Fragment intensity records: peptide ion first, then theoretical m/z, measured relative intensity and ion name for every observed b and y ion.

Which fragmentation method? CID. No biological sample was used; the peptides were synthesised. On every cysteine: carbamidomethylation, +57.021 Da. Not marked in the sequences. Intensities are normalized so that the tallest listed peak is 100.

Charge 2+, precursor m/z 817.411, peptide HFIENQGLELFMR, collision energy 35
285.135 43 b2+
306.159 4 y2+
398.219 12 b3+
453.228 12 y3+
470.238 2 b8++
527.261 15 b4+
554.284 1 y9++
566.312 29 y4+
591.301 1 b10++
618.806 3 y10++
641.304 11 b5+
664.835 1 b11++
675.348 3 y11++
695.354 18 y5+
730.356 3 b12++
748.882 16 y12++
769.363 21 b6+
808.439 99 y6+
826.384 2 b7+
865.460 46 y7+
939.468 9 b8+
993.519 16 y8+
1068.511 19 b9+
1107.562 40 y9+
1181.595 11 b10+
1236.604 59 y10+
1328.663 7 b11+
1349.688 100 y11+
1459.704 9 b12+
1496.757 19 y12+

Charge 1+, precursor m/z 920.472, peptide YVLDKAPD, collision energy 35
376.223 2 b3+
430.230 2 y4+
491.250 7 b4+
619.345 21 b5+
658.341 2 y6+
690.382 100 b6+
787.435 5 b7+

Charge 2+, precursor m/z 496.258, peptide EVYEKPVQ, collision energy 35
147.076 16 y1+
229.118 10 b2+
343.198 22 y3+
373.690 38 b6++
382.203 100 y6++
392.182 2 b3+
471.293 98 y4+
600.335 38 y5+
763.398 43 y6+
845.440 3 b7+
862.467 7 y7+

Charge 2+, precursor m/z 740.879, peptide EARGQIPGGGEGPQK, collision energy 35
357.188 3 b3+
372.224 6 y3+
414.210 1 b4+
429.246 26 y4+
526.760 4 b11++
542.268 10 b5+
555.270 1 b12++
558.288 2 y5+
615.310 4 y6+
640.839 4 y13++
655.352 85 b6+
667.826 6 b14++
672.331 6 y7+
676.357 30 y14++
729.353 4 y8+
752.405 2 b7+
809.426 13 b8+
826.405 100 y9+
866.448 4 b9+
923.469 7 b10+
939.489 6 y10+
1052.512 36 b11+
1109.533 11 b12+
1124.569 7 y12+
1334.645 8 b14+